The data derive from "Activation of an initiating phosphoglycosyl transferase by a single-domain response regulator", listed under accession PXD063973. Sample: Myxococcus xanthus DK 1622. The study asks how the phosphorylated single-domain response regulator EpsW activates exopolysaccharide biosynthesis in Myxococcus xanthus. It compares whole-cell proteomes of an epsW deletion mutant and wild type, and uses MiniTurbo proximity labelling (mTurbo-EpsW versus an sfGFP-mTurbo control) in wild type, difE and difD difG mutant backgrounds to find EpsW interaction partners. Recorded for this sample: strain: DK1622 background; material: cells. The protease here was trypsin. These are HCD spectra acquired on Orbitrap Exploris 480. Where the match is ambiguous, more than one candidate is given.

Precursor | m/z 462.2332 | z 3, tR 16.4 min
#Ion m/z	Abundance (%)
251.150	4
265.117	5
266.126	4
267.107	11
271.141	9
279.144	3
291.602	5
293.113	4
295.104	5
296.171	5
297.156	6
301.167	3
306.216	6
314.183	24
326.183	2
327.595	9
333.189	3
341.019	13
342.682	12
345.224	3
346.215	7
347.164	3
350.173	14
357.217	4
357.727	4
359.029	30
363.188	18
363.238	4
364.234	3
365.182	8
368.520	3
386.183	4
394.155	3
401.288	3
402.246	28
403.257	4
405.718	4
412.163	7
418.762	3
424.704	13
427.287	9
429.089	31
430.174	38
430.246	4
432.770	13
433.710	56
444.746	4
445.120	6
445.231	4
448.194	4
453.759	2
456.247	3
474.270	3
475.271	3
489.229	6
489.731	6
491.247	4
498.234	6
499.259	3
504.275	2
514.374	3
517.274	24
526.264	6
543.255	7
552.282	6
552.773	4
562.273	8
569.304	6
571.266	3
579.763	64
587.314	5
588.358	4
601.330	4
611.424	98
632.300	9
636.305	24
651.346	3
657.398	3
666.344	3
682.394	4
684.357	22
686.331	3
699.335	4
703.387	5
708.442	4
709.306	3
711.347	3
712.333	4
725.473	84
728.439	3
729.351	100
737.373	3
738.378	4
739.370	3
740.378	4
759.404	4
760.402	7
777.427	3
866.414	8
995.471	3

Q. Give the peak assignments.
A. 345.224 = y3 +GLR, 402.246 = y4 +G, 517.274 = y5 +N(+0.98), 632.300 = y6 +D, 729.351 = y7 +P, 365.182 = y7++, 866.414 = y8 +H, 433.710 = y8++, 498.234 = y9++ +E, 579.763 = y10++ +Y, 636.305 = y11++ +I, 711.347 = y7-H2O, 712.333 = y7-NH3, 424.704 = y8-H2O++, 489.229 = y9-H2O++, 412.163 = internal YEH-H2O, 430.174 = internal YEH, 543.255 = internal IYEH, 489.731 = y9-H2O++ isotope

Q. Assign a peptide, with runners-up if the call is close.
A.
1) LIYEHPDN(+0.98)GGLR	99%